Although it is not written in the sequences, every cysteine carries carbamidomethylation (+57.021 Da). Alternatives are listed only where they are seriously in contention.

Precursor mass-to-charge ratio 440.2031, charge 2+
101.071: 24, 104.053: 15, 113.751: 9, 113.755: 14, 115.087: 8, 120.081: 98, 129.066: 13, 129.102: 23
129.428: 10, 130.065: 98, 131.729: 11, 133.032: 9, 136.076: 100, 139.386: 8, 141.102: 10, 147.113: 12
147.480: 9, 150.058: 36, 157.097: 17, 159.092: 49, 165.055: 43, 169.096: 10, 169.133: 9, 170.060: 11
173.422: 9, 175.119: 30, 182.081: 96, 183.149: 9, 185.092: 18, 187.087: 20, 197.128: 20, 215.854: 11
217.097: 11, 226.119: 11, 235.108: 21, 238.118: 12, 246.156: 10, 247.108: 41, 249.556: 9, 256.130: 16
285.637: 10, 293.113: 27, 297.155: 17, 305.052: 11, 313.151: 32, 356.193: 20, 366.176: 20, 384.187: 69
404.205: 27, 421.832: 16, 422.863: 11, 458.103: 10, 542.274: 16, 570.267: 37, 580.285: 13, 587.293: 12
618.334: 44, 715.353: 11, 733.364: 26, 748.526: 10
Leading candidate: SPAGAWQY
Confidence in the match: confident, 99%
Theoretical neutral mass: 878.3923 Da
Precursor error: -0.7 ppm
Intensity explained: 41%
Backbone bonds with an ion: 6 of 7
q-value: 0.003
From protein: Catalase-peroxidase (katG, P9WIE5)
Species: Mycobacterium tuberculosis
Cleavage: one end was not made by the enzyme
Peak annotations: 182.08 [y1] | 185.09 [b2] | 256.13 [b3] | 313.15 [b4] | 384.19 [b5] | 570.27 [b6] | 293.11 [y2-NH3] | 238.12 [b3-H2O] | 366.18 [b5-H2O] | 157.10 [a2] | 356.19 [a5] | 542.27 [a6] | 226.12 [int PAG] | 297.16 [int PAGA] | 101.07 [Q immonium] | 136.08 [Y immonium] | 159.09 [W immonium]

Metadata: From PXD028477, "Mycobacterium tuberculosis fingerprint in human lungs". The study's record names Homo sapiens and Mycobacterium tuberculosis H37Rv. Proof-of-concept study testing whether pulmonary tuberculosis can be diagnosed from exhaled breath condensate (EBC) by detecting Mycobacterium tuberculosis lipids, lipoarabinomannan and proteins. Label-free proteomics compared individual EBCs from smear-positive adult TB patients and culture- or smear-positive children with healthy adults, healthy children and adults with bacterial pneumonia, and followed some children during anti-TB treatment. Sample details: material: exhaled breath condensate; extract: total protein, trypsin digest. The proteins were cleaved with trypsin. Analysis was carried out on Q Exactive HF-X.